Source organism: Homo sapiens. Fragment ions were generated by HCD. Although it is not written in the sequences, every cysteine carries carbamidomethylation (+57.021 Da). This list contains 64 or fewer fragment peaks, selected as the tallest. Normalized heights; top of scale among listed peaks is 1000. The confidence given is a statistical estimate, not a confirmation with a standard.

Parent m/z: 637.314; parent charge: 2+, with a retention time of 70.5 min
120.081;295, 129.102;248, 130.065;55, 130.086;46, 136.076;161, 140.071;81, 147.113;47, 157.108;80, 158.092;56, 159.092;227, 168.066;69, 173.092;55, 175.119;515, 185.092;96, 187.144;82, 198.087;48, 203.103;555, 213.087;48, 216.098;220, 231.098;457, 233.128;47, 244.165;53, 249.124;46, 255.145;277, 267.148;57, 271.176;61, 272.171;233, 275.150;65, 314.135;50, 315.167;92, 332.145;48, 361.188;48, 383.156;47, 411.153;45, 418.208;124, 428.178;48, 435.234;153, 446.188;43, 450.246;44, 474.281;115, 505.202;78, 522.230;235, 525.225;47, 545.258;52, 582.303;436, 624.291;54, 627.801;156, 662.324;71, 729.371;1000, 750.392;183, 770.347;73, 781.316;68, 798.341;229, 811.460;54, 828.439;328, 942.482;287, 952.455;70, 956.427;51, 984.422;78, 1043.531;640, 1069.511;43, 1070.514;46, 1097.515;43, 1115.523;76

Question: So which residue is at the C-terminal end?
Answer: Arginine, symbol R.

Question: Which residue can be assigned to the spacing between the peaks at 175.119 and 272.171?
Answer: The gap amounts to 97.052; the matching residue is proline (P) at residue mass 97.053.

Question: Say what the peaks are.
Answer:
* 175.12 = y1 +R
* 272.17 = y2 +P
* 435.23 = y3 +Y
* 582.30 = y4 +F
* 729.37 = y5 +F
* 828.44 = y6 +V
* 942.48 = y7 +N
* 1043.53 = y8 +T
* 231.10 = b2 +TE
* 332.15 = b3 +T
* 446.19 = b4 +N
* 545.26 = b5 +V
* 157.11 = y1-H2O
* 158.09 = y1-NH3
* 255.15 = y2-NH3
* 418.21 = y3-NH3
* 213.09 = b2-H2O
* 314.14 = b3-H2O
* 428.18 = b4-H2O
* 203.10 = a2
* 198.09 = internal TN-H2O
* 216.10 = internal TN
* 315.17 = internal TNV
* 361.19 = internal NVF
* 120.08 = Imm-F
* 136.08 = Imm-Y

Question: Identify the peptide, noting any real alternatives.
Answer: TETNVFFYPR (prob. 0.99)

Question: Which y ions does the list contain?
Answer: y1, y2, y3, y4, y5, y6, y7 and y8.

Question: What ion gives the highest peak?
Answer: What appears at m/z 729.371 is y5, namely the last 5 residues (FFYPR), charge 1+.